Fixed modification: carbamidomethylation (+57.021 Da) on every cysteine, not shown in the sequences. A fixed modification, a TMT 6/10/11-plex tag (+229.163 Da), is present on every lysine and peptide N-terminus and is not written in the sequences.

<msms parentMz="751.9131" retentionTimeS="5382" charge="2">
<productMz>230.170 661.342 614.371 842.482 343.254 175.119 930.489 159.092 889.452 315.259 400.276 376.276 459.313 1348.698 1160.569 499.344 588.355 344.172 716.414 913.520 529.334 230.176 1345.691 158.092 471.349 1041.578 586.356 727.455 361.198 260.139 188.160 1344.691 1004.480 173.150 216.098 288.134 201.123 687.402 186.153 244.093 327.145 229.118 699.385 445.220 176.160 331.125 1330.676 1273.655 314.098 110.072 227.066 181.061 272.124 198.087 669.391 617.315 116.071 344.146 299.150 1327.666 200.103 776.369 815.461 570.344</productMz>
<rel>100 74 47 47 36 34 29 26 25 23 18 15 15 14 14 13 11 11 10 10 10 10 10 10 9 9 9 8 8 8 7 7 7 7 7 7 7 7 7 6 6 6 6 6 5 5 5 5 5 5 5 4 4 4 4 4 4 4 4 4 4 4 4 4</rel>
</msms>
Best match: LGVDLDAQTWR 99%
Chemical formula: C64[13C]4H108N17[15N]O20
Calculated monoisotopic mass: 1501.8092 Da
Backbone bonds with an ion: 10 of 10
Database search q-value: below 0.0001
Source protein: Trifunctional purine biosynthetic protein adenosine-3 (GART, P22102)
Location: 698-708
Order not shown by the fragments: none
Annotation: y1-NH3+ 158.092, imm. W 159.092, y1+ 175.119, int. AQ 200.103, int. DL-CO 201.123, int. DL 229.118, intact tag 230.170, int. TW-CO 260.139, int. GVD 272.124, int. TW 288.134, a1+ 315.259, b1+ 343.254, int. DLD 344.146, y2-NH3+ 344.172, y2+ 361.198, b2+ 400.276, y3-NH3+ 445.220, a3+ 471.349, b3+ 499.344, b4+ 614.371, y5+ 661.342, b5+ 727.455, y6+ 776.369, b6+ 842.482, y7+ 889.452, b7+ 913.520, y8+ 1004.480, b8+ 1041.578, y10+ 1160.569

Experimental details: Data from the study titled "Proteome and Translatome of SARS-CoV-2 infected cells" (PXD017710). Sample source (organism): Homo sapiens. Human cells were infected with SARS-CoV-2 and their proteome and translatome were profiled at 2, 6, 10 and 24 hours after infection. Samples were multiplexed with TMT labelling, with a bridge channel of control sample, and the pooled multiplex was fractionated by high-pH reversed-phase chromatography. Experimental condition: run type: fraction series; material: cells; fraction: 4. Cleavage enzyme: trypsin. The instrument was Q Exactive HF, and the fragmentation method was HCD.